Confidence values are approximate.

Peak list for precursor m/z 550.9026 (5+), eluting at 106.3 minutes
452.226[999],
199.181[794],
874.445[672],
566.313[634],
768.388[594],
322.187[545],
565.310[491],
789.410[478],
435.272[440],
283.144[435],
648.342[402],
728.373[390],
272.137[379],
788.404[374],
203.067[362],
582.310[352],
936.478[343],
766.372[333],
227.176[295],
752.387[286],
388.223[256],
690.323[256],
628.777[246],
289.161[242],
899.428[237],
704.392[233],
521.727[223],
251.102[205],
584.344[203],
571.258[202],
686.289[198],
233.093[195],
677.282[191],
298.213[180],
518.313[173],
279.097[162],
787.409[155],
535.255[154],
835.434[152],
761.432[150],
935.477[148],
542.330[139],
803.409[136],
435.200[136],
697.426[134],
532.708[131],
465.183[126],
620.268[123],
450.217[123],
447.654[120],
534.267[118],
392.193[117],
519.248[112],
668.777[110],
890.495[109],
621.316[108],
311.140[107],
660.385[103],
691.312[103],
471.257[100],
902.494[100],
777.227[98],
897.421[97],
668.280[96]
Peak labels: y6 at 648.342, y4 at 388.223, y6-CH4SO at 584.344, y5 at 535.255, y7 at 761.432, y17²⁺ at 935.477, y7-CH4SO at 697.426, y5-CH4SO at 471.257, b17²⁺ at 902.494
Leading candidate: KKPVALLMH(cam)GLLGSADDWLLM(ox)GPSK, probability 0.10; else KK(cam)PVALLMHGLLGSADDWLLM(ox)GPSK, probability 0.10; else K(cam)KPVALLMHGLLGSADDWLLM(ox)GPSK, probability 0.10
The fragments leave the site open.

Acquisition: The sample was prepared from Bombyx mori. Sample conditions: material: whole animal; time: egg, freshly laid (white); stage: egg. Proteins were subjected to digestion with trypsin. Recorded with HCD fragmentation (instrument: Orbitrap Exploris 480).